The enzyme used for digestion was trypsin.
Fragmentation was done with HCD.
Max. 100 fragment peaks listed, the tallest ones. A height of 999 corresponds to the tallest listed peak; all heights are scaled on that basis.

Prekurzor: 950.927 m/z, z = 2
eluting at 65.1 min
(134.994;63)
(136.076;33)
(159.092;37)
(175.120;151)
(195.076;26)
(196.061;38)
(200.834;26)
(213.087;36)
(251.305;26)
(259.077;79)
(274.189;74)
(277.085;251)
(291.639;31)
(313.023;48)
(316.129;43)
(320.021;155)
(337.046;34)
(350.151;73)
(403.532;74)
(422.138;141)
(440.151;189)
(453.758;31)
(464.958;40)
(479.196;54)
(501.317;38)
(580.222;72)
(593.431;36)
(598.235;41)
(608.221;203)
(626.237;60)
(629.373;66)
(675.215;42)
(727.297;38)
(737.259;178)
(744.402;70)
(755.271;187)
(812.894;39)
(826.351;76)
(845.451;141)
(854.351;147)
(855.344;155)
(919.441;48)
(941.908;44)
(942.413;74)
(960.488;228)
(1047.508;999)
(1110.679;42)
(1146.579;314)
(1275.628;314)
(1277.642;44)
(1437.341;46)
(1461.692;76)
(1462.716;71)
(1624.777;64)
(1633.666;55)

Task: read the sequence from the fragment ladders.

The precursor at m/z 950.927 with charge 2+ has a neutral mass of 1899.839 Da.

The y series goes from the C-terminus, and its starting value is water plus a proton (19.018):
y1 175.120: +156.102 = R
y2 274.189: +99.069 = V
y4 501.317: +227.128 = a gap that could be A + R, or L/I + N, or Q + V
y5 629.373: +128.056 = Q
y6 744.402: +115.029 = D
y7 845.451: +101.049 = T
y8 960.488: +115.037 = D
y9 1047.508: +87.020 = S
y10 1146.579: +99.071 = V
y11 1275.628: +129.049 = E
y12 1461.692: +186.064 = W
Gap between the last y ion and the whole peptide (MH+): 439.15 = an unassigned stretch

b-ion series, N-terminus onward, starting at 1.007 (a proton):
b2 277.085: +276.078 = a gap that could be E + M(+15.99)
b3 440.151: +163.066 = Y
b4 626.237: +186.086 = W
b5 755.271: +129.034 = E
b6 854.351: +99.080 = V

These steps get as far as {276.078}YWEVSDTDQ{227.128}VR, leaving the gaps open.

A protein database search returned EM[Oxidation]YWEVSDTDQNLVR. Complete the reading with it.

EM[Oxidation] weighs 276.078, for the gap of 276.078.
NL weighs 227.127, for the gap of 227.128.
Peptide mass: 1899.831 Da (calculated).

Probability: 99%
Fragment matches: 175.120 = y1+ | 274.189 = y2+ | 501.317 = y4+ | 629.373 = y5+ | 744.402 = y6+ | 845.451 = y7+ | 960.488 = y8+ | 1047.508 = y9+ | 1146.579 = y10+ | 1275.628 = y11+ | 1461.692 = y12+ | 1624.777 = y13+ | 812.894 = y13++ | 277.085 = b2+ | 440.151 = b3+ | 626.237 = b4+ | 755.271 = b5+ | 854.351 = b6+ | 213.087 = b2-CH4SO+ | 259.077 = b2-H2O+ | 422.138 = b3-H2O+ | 608.221 = b4-H2O+ | 737.259 = b5-H2O+ | 598.235 = a4+ | 826.351 = a6+ | 941.908 = precursor-H2O++ | 942.413 = precursor-NH3++ | 316.129 = WE internal | 350.151 = YW internal | 479.196 = YWE internal | 136.076 = imm. Y | 159.092 = imm. W